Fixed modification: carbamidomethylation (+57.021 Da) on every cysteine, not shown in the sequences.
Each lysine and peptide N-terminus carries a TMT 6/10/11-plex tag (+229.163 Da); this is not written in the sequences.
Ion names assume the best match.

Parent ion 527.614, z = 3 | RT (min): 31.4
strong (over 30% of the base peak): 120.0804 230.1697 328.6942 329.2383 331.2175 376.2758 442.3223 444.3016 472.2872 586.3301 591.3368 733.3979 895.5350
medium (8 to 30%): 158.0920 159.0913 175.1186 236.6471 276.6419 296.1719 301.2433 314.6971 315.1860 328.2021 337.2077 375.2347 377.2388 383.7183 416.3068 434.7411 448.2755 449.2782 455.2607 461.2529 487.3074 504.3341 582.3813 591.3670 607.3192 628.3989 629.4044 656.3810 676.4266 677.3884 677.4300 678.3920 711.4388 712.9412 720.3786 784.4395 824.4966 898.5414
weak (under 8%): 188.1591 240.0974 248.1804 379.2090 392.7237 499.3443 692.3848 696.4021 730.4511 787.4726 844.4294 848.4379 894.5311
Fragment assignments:
ion	m/z
imm. F	120.0804
y1-NH3	158.0920
y1	175.1186
cleaved tag	230.1697
y4++	236.6471
b1	331.2175
y3	375.2347
a2	416.3068
b2	444.3016
y4-NH3	455.2607
y4	472.2872
y5	586.3301
b3	591.3368
b4-CH4SO	656.3810
a4	692.3848
b4	720.3786
y6	733.3979
b5-CH4SO	784.4395
y7-NH3	844.4294
b5	848.4379
Top hit: TIM[Oxidation]EQFNPSLR (firm)
Chemical formula: C66[13C]4H114N17[15N]O21S; Matched intensity: 47%; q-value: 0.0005; Precursor neutral mass: 1579.820 Da; Order taken from the database: S9-L10

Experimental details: Biological source: Rattus norvegicus. Experimental condition: material: whole brain. Proteins were proteolysed with trypsin. Instrument: Orbitrap Fusion; fragmentation: HCD.